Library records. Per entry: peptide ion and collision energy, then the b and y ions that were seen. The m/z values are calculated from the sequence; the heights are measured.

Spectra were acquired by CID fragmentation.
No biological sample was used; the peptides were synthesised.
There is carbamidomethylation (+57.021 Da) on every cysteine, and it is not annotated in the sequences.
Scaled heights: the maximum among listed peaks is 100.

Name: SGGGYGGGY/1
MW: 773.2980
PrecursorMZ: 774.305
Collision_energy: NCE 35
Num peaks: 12
239.103 6 y2
259.104 3 b4
296.124 6 y3
353.146 22 y4
422.167 88 b5
479.188 28 b6
516.209 81 y5
536.210 28 b7
573.230 53 y6
593.231 59 b8
630.252 100 y7
687.273 12 y8

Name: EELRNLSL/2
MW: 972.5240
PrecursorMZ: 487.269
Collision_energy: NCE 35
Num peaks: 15
219.134 86 y2
259.092 6 b2
332.218 2 y3
358.227 4 y6(2+)
372.177 4 b3
378.206 4 b6(2+)
421.722 100 b7(2+)
422.748 20 y7(2+)
446.261 6 y4
528.278 4 b4
602.362 18 y5
642.321 2 b5
715.446 14 y6
755.405 39 b6
842.437 37 b7

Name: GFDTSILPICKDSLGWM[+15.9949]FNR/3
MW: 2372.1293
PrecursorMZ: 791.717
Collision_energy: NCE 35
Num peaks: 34
289.162 2 y2
320.124 2 b3
385.176 2 y5(2+)
413.687 2 y6(2+)
421.172 5 b4
436.230 6 y3
470.229 2 y7(2+)
508.204 4 b5
583.266 8 y4
621.288 9 b6
635.306 3 y10(2+)
674.334 1 b12(2+)
715.321 5 y11(2+)
717.850 12 b13(2+)
734.372 15 b7
769.345 14 y5
771.863 4 y12(2+)
774.392 26 b14(2+)
802.903 3 b15(2+)
820.390 100 y13(2+)
826.366 32 y6
876.932 77 y14(2+)
895.943 7 b16(2+)
933.474 37 y15(2+)
939.451 4 y7
944.509 2 b9
969.460 5 b17(2+)
976.990 32 y16(2+)
1026.483 3 y8
1027.514 17 y17(2+)
1042.995 3 b18(2+)
1085.027 22 y18(2+)
1100.016 4 b19(2+)
1104.539 1 b10